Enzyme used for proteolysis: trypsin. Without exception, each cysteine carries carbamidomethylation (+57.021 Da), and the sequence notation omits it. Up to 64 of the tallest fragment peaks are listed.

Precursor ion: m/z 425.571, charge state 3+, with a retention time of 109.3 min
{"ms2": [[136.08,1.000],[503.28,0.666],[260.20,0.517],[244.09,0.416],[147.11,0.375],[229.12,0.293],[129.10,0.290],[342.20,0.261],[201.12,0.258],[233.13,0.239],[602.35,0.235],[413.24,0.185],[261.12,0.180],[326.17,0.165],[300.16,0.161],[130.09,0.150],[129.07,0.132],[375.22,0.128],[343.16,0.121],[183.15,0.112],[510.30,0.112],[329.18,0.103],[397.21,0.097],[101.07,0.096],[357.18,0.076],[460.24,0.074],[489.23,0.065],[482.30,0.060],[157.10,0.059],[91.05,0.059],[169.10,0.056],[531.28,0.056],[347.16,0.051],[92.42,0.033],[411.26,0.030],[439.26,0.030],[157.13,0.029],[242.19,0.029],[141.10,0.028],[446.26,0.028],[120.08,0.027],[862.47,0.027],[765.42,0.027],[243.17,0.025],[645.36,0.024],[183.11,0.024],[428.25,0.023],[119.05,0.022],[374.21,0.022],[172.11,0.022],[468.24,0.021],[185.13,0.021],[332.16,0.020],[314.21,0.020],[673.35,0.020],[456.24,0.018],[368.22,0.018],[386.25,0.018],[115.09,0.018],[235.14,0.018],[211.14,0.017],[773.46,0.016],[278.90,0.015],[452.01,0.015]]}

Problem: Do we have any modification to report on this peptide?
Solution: No, none.

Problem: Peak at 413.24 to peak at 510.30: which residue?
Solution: Observed difference: 97.06. Matching residue: proline (P). Residue mass: 97.05.

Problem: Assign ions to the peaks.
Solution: [(147.11, "y1"), (260.20, "y2"), (375.22, "y3"), (446.26, "y4"), (503.28, "y5"), (602.35, "y6"), (765.42, "y7"), (862.47, "y8"), (229.12, "b2"), (342.20, "b3"), (413.24, "b4"), (510.30, "b5"), (673.35, "b6"), (129.10, "y1-18"), (130.09, "y1-17"), (242.19, "y2-18"), (243.17, "y2-17"), (428.25, "y4-18"), (374.21, "y7-18^2+"), (201.12, "a2"), (314.21, "a3"), (482.30, "a5"), (645.36, "a6"), (101.07, "int(GA-28)"), (129.07, "int(GA)"), (141.10, "int(AP-28)"), (157.10, "int(VG)"), (157.13, "int(LA-28)"), (169.10, "int(AP)"), (185.13, "int(LA)"), (233.13, "int(PY-28)"), (244.09, "int(GAD)"), (261.12, "int(PY)"), (300.16, "int(DLA)"), (332.16, "int(APY)"), (343.16, "int(VGAD)"), (357.18, "int(GADL)"), (397.21, "int(DLAP)"), (136.08, "Y immonium")]

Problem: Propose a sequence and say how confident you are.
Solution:
1. IDLAPYVGADLK | 99%